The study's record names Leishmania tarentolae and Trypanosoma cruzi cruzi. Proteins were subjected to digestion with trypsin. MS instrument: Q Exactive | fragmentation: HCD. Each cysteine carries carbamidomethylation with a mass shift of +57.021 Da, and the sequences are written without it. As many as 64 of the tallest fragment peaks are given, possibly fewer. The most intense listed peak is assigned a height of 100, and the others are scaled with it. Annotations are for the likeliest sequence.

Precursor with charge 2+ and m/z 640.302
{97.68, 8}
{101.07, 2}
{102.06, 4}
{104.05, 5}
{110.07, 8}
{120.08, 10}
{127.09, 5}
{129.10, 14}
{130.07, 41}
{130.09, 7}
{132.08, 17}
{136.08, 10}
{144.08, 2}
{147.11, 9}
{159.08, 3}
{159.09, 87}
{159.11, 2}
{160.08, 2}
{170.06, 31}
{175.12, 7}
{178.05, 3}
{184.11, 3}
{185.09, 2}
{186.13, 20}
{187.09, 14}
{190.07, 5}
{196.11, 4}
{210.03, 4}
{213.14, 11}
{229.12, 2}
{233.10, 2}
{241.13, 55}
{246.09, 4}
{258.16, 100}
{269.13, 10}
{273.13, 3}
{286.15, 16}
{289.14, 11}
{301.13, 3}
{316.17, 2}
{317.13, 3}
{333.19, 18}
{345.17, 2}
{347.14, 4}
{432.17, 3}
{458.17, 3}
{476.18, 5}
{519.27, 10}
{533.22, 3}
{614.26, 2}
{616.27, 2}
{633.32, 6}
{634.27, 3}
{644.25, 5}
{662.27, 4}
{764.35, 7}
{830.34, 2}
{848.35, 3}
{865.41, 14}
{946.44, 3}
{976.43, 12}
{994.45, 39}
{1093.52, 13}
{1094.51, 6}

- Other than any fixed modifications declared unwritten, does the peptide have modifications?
  Modifications to report: none.

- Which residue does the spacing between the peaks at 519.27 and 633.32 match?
  Difference 114.05, in line with asparagine (N) (residue mass 114.04).

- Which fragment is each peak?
  - 258.16: a2
- 159.09: imm W
- 994.45: y7
- 333.19: y2
- 286.15: b2
- 129.10: y1-H2O
- 865.41: y6
- 1093.52: y8
- 976.43: y7-H2O
- 519.27: y3
- 147.11: y1
- 130.09: y1-NH3
- 764.35: y5
- 633.32: y4
- 476.18: internal-ETMN
- 104.05: imm M
- 347.14: internal-TMN
- 246.09: internal-MN
- 102.06: imm E
- 301.13: internal-NW
- 533.22: internal-TMNW
- 273.13: internal-NW-CO
- 432.17: internal-MNW
- 233.10: internal-TM
- 229.12: internal-VE
- 316.17: y2-NH3

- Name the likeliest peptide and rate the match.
  WVETMNWWK (confidence 99%)

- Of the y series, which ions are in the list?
  y1, y2, y3, y4, y5, y6, y7 and y8.